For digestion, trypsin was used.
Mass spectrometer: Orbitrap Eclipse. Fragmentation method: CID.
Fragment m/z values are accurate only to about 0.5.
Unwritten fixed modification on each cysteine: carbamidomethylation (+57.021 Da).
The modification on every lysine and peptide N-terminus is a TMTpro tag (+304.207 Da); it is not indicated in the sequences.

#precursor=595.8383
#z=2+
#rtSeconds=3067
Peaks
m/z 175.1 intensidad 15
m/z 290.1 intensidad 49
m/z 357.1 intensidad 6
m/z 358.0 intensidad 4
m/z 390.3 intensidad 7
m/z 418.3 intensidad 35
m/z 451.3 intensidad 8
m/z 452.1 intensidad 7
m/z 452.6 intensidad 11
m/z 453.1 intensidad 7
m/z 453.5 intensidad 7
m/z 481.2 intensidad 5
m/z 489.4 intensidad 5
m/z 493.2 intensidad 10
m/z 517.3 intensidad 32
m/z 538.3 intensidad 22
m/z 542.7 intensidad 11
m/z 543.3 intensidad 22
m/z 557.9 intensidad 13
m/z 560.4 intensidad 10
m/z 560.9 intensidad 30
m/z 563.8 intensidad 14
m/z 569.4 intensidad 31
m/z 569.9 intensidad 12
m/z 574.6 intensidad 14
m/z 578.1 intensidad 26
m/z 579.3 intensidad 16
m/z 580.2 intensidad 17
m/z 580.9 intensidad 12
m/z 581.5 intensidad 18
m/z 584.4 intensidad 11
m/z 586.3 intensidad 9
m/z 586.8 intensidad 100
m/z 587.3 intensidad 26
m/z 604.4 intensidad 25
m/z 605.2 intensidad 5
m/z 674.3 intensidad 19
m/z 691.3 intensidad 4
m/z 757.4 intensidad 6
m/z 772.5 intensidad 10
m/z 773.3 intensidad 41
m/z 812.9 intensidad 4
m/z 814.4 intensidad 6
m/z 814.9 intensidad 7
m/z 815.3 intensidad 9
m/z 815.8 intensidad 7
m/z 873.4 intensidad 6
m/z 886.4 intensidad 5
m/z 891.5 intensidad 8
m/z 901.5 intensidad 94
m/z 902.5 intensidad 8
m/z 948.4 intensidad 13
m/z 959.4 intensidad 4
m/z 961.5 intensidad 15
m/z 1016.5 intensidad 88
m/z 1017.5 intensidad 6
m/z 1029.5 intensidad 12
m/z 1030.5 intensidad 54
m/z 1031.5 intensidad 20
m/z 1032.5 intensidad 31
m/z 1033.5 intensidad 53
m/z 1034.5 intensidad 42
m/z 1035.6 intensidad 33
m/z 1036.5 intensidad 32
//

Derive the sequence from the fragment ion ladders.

The 2+ precursor at m/z 595.8383 corresponds to a neutral mass of 1189.662 Da.

y series, read from the C-terminus, beginning at water plus a proton (19.018):
y1 175.1: +156.1 = R
y2 290.1: +115.0 = D
y(n) 674.3: +384.2 = a stretch of undetermined residues
y(n) 773.3: +99.0 = V
From the last y ion to the whole peptide (MH+): 417.4 = L/I with the terminal +304.21

b series, N-terminal residue first, counted from a proton (1.007):
b1 418.3: +417.3 = L/I with the terminal +304.21
b2 517.3: +99.0 = V
b3 604.4: +87.1 = S
b5 772.5: +168.1 = a mass that would fit A + P
b6 901.5: +129.0 = E
b7 1016.5: +115.0 = D
MH+ - H2O - last b ion: 156.2 = R

The steps fix LVS<gap 168.1>EDR, where a mass stands for residues that they leave open. L stands for leucine or isoleucine, which have the same mass.

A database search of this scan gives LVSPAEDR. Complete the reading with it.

168.1: PA, 168.090 by calculation
The whole peptide comes to 1189.663 Da, against 1189.662 measured.

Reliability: almost certain, 99%
Fragment ions: 175.1 y1+, 290.1 y2+, 390.3 a1+, 418.3 b1+, 489.4 a2+, 517.3 b2+, 586.3 b3-H2O+, 586.8 prec-H2O++, 604.4 b3+, 605.2 b3+ isotope, 674.3 y6+, 772.5 b5+, 773.3 y7+, 901.5 b6+, 902.5 b6+ isotope, 1016.5 b7+, 1017.5 b7+ isotope